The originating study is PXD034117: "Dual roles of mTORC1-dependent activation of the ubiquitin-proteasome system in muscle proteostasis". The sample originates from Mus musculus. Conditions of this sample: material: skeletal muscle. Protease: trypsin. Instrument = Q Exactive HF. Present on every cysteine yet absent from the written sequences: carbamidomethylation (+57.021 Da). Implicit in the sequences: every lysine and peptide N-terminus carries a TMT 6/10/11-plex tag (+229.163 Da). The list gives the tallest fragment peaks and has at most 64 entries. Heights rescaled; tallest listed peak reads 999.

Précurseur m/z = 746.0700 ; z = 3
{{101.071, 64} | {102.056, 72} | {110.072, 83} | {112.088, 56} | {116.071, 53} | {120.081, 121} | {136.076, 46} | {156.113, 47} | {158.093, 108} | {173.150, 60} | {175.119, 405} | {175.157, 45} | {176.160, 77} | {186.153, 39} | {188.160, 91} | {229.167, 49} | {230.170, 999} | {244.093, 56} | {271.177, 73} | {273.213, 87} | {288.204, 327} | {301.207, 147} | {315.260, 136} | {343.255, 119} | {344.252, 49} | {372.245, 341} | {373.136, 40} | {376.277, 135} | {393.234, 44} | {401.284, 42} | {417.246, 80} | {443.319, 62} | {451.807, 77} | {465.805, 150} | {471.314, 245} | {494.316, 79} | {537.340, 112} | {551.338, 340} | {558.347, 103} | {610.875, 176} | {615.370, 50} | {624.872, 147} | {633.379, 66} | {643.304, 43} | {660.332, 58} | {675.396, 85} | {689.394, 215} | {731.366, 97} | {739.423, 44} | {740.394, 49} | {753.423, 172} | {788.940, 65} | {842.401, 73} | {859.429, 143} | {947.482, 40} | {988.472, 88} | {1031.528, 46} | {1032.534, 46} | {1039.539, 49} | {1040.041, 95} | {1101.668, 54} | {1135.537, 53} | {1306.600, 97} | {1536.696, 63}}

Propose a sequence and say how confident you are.
IKTEGNFEQANEELR, probability 0.99

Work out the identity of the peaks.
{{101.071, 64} Q immonium | {102.056, 72} E immonium | {110.072, 83} ? | {112.088, 56} R-NH3 immonium | {116.071, 53} ? | {120.081, 121} F immonium | {136.076, 46} ? | {156.113, 47} ? | {158.093, 108} y(1)-NH3 | {173.150, 60} ? | {175.119, 405} y(1) | {175.157, 45} ? | {176.160, 77} ? | {186.153, 39} ? | {188.160, 91} ? | {229.167, 49} ? | {230.170, 999} whole tag | {244.093, 56} internal NE | {271.177, 73} y(2)-NH3 | {273.213, 87} ? | {288.204, 327} y(2) | {301.207, 147} ? | {315.260, 136} a(1) | {343.255, 119} b(1) | {344.252, 49} ? | {372.245, 341} ? | {373.136, 40} internal NEE | {376.277, 135} ? | {393.234, 44} ? | {401.284, 42} b(3)^2+ | {417.246, 80} y(3) | {443.319, 62} ? | {451.807, 77} ? | {465.805, 150} b(4)^2+ | {471.314, 245} ? | {494.316, 79} b(5)^2+ | {537.340, 112} ? | {551.338, 340} b(6)^2+ | {558.347, 103} ? | {610.875, 176} ? | {615.370, 50} ? | {624.872, 147} b(7)^2+ | {633.379, 66} ? | {643.304, 43} y(5)-NH3 | {660.332, 58} y(5) | {675.396, 85} ? | {689.394, 215} b(8)^2+ | {731.366, 97} y(6) | {739.423, 44} ? | {740.394, 49} p-NH3^3+ | {753.423, 172} b(9)^2+ | {788.940, 65} b(10)^2+ | {842.401, 73} y(7)-NH3 | {859.429, 143} y(7) | {947.482, 40} y(14)^2+ | {988.472, 88} y(8) | {1031.528, 46} ? | {1032.534, 46} ? | {1039.539, 49} ? | {1040.041, 95} ? | {1101.668, 54} b(6) | {1135.537, 53} y(9) | {1306.600, 97} y(11) | {1536.696, 63} y(13)}

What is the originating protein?
Voltage-dependent L-type calcium channel subunit alpha-1S (Cacna1s, Q02789), residues 1477 to 1491.

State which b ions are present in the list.
b1, b3, b4, b5, b6, b7, b8, b9 and b10.